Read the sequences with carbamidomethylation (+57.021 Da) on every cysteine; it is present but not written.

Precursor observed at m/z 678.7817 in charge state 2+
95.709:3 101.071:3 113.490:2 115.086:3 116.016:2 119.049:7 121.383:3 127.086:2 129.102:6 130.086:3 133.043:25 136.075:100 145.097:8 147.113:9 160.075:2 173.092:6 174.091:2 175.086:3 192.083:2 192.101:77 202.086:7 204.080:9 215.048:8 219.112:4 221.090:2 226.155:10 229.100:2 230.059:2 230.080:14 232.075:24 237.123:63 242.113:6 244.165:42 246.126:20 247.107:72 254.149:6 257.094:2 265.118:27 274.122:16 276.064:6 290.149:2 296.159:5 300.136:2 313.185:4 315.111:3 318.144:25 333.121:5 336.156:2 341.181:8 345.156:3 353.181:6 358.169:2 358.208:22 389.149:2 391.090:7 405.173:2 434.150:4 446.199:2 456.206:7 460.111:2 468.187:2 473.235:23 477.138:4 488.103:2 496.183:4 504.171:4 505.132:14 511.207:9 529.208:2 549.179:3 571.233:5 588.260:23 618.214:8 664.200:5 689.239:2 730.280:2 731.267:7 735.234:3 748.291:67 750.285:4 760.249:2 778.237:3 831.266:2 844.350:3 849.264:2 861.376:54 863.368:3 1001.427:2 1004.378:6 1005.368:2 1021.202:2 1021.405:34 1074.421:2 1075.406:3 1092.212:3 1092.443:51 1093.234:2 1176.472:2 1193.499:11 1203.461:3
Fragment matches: 147.11 (y1 +K) | 244.17 (y2 +P) | 358.21 (y3 +N) | 473.24 (y4 +D) | 588.26 (y5 +D) | 748.29 (y6 +C) | 861.38 (y7 +L) | 1021.41 (y8 +C) | 511.21 (y8++) | 1092.44 (y9 +A) | 1193.50 (y10 +T) | 265.12 (b2 +YT) | 336.16 (b3 +A) | 496.18 (b4 +C) | 129.10 (y1-H2O) | 130.09 (y1-NH3) | 226.16 (y2-H2O) | 341.18 (y3-NH3) | 456.21 (y4-NH3) | 571.23 (y5-NH3) | 730.28 (y6-H2O) | 731.27 (y6-NH3) | 844.35 (y7-NH3) | 1004.38 (y8-NH3) | 1176.47 (y10-NH3) | 247.11 (b2-H2O) | 318.14 (b3-H2O) | 237.12 (a2) | 468.19 (a4) | 145.10 (int. TA-CO) | 173.09 (int. TA) | 204.08 (int. AC-CO) | 232.08 (int. AC) | 246.13 (int. CL-CO) | 274.12 (int. CL) | 276.06 (int. CD) | 315.11 (int. TAC-H2O) | 333.12 (int. TAC) | 345.16 (int. ACL) | 389.15 (int. LCD) | 391.09 (int. CDD) | 434.15 (int. CLC) | 505.13 (int. CDDN) | 549.18 (int. CLCD) | 133.04 (C(cam) immonium) | 136.08 (Y immonium)
Peptide: YTACLCDDNPK
Reliability: confident, 99%
PTMs: only the fixed ones | Calculated mass: 1355.5486 Da | Mass error: +0.2 ppm | Share of listed intensity explained: 77% | Cleavages seen: 10 of 10 | Observed mass: 1355.549 Da

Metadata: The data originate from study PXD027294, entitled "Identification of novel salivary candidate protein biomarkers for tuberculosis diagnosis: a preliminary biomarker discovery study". Material from Homo sapiens was analysed. The sample: material: saliva. Peptides were produced with trypsin as the protease. Setup: Q Exactive, HCD.